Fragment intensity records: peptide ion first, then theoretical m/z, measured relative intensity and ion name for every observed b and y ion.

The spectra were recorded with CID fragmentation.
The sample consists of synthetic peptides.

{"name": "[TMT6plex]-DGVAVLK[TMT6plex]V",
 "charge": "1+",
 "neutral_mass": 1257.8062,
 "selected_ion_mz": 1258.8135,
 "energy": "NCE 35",
 "ms2": [[402.219,30,"b2"],[475.344,100,"y2"],[501.287,90,"b3"],[572.324,190,"b4"],[588.428,170,"y3"],[671.393,240,"b5"],[687.497,110,"y4"],[758.534,120,"y5"],[784.477,240,"b6"],[857.602,20,"y6"],[914.624,999,"y7"],[1141.734,909,"b7"]]}

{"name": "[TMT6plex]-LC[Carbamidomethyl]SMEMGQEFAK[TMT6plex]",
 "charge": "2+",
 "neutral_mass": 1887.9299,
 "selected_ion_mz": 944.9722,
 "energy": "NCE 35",
 "ms2": [[343.254,180,"b1"],[376.276,659,"y1"],[447.313,280,"y2"],[503.285,210,"b2"],[590.317,230,"b3"],[594.381,480,"y3"],[721.357,260,"b4"],[723.424,280,"y4"],[773.849,30,"y11++"],[850.400,999,"b5"],[851.482,430,"y5"],[908.504,729,"y6"],[981.440,440,"b6"],[1038.462,210,"b7"],[1039.544,759,"y7"],[1166.521,340,"b8"],[1168.587,400,"y8"],[1295.563,460,"b9"],[1299.627,210,"y9"],[1386.660,240,"y10"],[1442.632,240,"b10"],[1513.669,270,"b11"],[1546.690,370,"y11"]]}

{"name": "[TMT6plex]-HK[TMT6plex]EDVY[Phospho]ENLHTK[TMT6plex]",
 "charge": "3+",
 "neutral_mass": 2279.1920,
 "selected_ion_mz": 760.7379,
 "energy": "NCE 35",
 "ms2": [[307.695,20,"y3++"],[362.747,30,"b2++"],[367.229,30,"b1"],[376.276,140,"y1"],[421.258,20,"y5++"],[427.268,90,"b3++"],[477.323,310,"y2"],[484.782,749,"b4++"],[534.316,110,"b5++"],[607.294,40,"y7++"],[614.382,310,"y3"],[655.831,80,"b6++"],[656.829,160,"y8++"],[714.342,70,"y9++"],[720.352,999,"b7++"],[724.487,40,"b2"],[777.374,380,"b8++"],[778.863,50,"y10++"],[833.916,430,"b9++"],[841.509,70,"y5"],[853.530,100,"b3"],[902.445,190,"b10++"],[952.969,60,"b11++"],[957.492,80,"y11++"],[968.557,190,"b4"],[970.552,40,"y6"],[1067.625,30,"b5"],[1213.582,20,"y7"],[1310.655,10,"b6"],[1312.650,90,"y8"],[1427.677,20,"y9"],[1439.697,20,"b7"],[1666.824,10,"b9"]]}

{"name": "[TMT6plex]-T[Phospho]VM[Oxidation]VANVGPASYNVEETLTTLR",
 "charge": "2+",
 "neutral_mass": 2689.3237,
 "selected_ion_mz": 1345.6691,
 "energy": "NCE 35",
 "ms2": [[411.184,30,"b1"],[490.298,30,"y4"],[510.253,20,"b2"],[603.382,30,"y5"],[657.288,30,"b3"],[669.849,10,"y11++"],[704.430,80,"y6"],[713.365,20,"y12++"],[748.883,10,"y13++"],[756.356,40,"b4"],[797.410,30,"y14++"],[827.394,60,"b5"],[833.473,100,"y7"],[932.476,20,"y17++"],[941.436,70,"b6"],[962.515,80,"y8"],[967.995,20,"y18++"],[1017.529,50,"y19++"],[1040.505,130,"b7"],[1061.584,60,"y9"],[1091.046,20,"y20++"],[1097.526,70,"b8"],[1140.581,30,"y21++"],[1175.627,70,"y10"],[1194.579,10,"b9"],[1265.616,999,"b10"],[1425.722,110,"y12"],[1496.759,20,"y13"],[1593.812,190,"y14"],[1629.755,20,"b13"],[1650.833,490,"y15"],[1728.823,20,"b14"],[1749.902,120,"y16"],[1857.865,30,"b15"],[1863.945,140,"y17"],[1934.982,120,"y18"],[1986.908,20,"b16"]]}

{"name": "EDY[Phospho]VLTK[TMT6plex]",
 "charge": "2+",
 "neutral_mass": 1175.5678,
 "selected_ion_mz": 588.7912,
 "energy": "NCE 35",
 "ms2": [[345.242,30,"y4++"],[376.276,659,"y1"],[466.756,10,"y5++"],[477.323,999,"y2"],[488.106,80,"b3"],[524.270,20,"y6++"],[689.476,110,"y4"],[700.259,200,"b5"],[801.307,120,"b6"],[932.506,20,"y5"]]}

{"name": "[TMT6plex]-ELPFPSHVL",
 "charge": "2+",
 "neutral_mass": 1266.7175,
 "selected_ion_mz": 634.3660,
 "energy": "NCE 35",
 "ms2": [[359.213,20,"b1"],[368.229,30,"y3"],[472.297,50,"b2"],[519.284,769,"b7++"],[552.314,110,"y5"],[569.350,999,"b3"],[716.418,300,"b4"],[796.435,30,"y7"],[813.471,10,"b5"],[900.503,140,"b6"],[1037.562,20,"b7"]]}

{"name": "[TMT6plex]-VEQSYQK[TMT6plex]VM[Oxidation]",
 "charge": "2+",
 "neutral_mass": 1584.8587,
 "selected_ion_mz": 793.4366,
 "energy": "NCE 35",
 "ms2": [[329.239,70,"b1"],[457.254,10,"y5++"],[458.281,120,"b2"],[586.340,70,"b3"],[622.380,30,"y3"],[661.379,549,"b7++"],[673.372,50,"b4"],[710.914,999,"b8++"],[750.438,20,"y4"],[836.435,40,"b5"],[913.501,30,"y5"],[964.494,70,"b6"],[1000.534,40,"y6"],[1128.592,50,"y7"],[1257.635,60,"y8"]]}

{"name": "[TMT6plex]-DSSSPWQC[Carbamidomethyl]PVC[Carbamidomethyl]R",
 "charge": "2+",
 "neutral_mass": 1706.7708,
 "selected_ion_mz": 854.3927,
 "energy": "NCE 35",
 "ms2": [[335.150,40,"y2"],[345.197,340,"b1"],[432.229,150,"b2"],[519.261,250,"b3"],[531.271,370,"y4"],[551.750,20,"y8++"],[606.293,569,"b4"],[682.298,20,"y11++"],[691.301,370,"y5"],[703.346,40,"b5"],[819.360,170,"y6"],[889.425,190,"b6"],[1005.439,80,"y7"],[1017.484,450,"b7"],[1102.492,999,"y8"],[1177.515,360,"b8"],[1189.524,290,"y9"],[1276.556,210,"y10"],[1363.588,549,"y11"],[1373.636,130,"b10"],[1533.666,130,"b11"]]}

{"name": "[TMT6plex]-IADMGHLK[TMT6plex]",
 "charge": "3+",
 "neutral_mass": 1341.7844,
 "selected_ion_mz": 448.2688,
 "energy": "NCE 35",
 "ms2": [[313.713,340,"y3++"],[342.224,70,"y4++"],[343.254,10,"b1"],[376.276,529,"y1"],[407.744,999,"y5++"],[414.291,390,"b2"],[427.723,599,"b6++"],[484.265,100,"b7++"],[489.360,579,"y2"],[500.776,10,"y7++"],[529.318,749,"b3"],[626.419,20,"y3"],[660.359,50,"b4"],[683.440,10,"y4"],[717.380,300,"b5"],[854.439,10,"b6"]]}

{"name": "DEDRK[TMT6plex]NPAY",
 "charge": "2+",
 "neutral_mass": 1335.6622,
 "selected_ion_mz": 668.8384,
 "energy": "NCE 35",
 "ms2": [[350.171,30,"y3"],[437.235,30,"b5++"],[464.214,10,"y4"],[489.290,410,"y6++"],[494.256,150,"b6++"],[516.205,30,"b4"],[542.783,40,"b7++"],[546.804,589,"y7++"],[578.301,130,"b8++"],[611.325,999,"y8++"],[821.472,40,"y5"],[987.506,20,"b6"]]}